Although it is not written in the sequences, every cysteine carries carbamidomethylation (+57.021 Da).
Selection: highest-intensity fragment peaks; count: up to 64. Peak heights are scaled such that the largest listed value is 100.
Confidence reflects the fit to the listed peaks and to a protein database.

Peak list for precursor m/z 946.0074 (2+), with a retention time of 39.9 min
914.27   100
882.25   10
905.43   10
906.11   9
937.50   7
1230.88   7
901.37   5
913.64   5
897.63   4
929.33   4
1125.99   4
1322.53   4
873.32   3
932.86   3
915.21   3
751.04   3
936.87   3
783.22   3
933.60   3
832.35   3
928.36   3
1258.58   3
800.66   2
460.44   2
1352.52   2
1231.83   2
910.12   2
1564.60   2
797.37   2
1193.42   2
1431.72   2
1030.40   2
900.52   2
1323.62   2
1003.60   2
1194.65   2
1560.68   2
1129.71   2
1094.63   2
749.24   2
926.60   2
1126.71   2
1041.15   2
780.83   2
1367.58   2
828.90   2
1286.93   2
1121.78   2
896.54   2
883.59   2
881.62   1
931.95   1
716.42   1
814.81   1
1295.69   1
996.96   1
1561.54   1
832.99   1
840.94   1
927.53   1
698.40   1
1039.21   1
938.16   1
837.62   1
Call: NLVNKEVM[Oxidation]QM[Oxidation]LVELAK (90%)
Share of listed intensity explained: 8% | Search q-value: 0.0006
Peak assignments:
460.44 y4
1322.53 y11
783.22 y13^2+ +NK
832.35 y14^2+ +V
929.33 y8-18
936.87 p-18^2+
1323.62 y11 isotope

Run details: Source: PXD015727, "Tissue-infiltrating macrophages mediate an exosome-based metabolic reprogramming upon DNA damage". The sample analysed here came from Mus musculus. Conditions of this sample: run type: fraction series; material: bone marrow-derived macrophage conditioned medium; medium: serum-free medium; time: 24 hours culture; extract: SDS-PAGE gel slices, in-gel trypsin digest. The peptides come from proteins digested with trypsin. The instrument used was LTQ Orbitrap. Fragments were measured at unit resolution, so match them within 0.5 m/z.